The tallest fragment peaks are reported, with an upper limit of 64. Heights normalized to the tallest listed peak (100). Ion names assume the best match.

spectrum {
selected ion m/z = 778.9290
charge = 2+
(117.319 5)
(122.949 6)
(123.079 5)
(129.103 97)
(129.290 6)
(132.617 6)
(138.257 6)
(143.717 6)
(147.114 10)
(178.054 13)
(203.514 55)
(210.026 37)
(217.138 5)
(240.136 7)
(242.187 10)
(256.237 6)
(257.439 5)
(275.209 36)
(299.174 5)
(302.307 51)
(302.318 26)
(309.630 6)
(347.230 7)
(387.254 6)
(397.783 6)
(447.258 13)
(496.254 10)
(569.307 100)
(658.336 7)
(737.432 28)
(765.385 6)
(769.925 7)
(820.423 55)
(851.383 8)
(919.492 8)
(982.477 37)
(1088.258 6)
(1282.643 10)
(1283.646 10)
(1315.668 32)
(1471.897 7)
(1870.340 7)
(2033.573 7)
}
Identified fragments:
ion	m/z
y1	147.11
y2	275.21
y4	447.26
y7	820.42
y8	919.49
y12	1315.67
y12(2+)	658.34
b2	242.19
b7	737.43
b12	1282.64
y1-H2O	129.10
parent-H2O(2+)	769.93
b12 iso1	1283.65
Best match: LKGPQNVPFEGDKK (90%)
Mods: none
Intensity explained: 41%
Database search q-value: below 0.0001

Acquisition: The sample comes from Bos taurus. Recorded for this sample: material: in vitro matured oocytes (pool of 200). Proteins were subjected to digestion with trypsin. Instrument of acquisition: Q Exactive.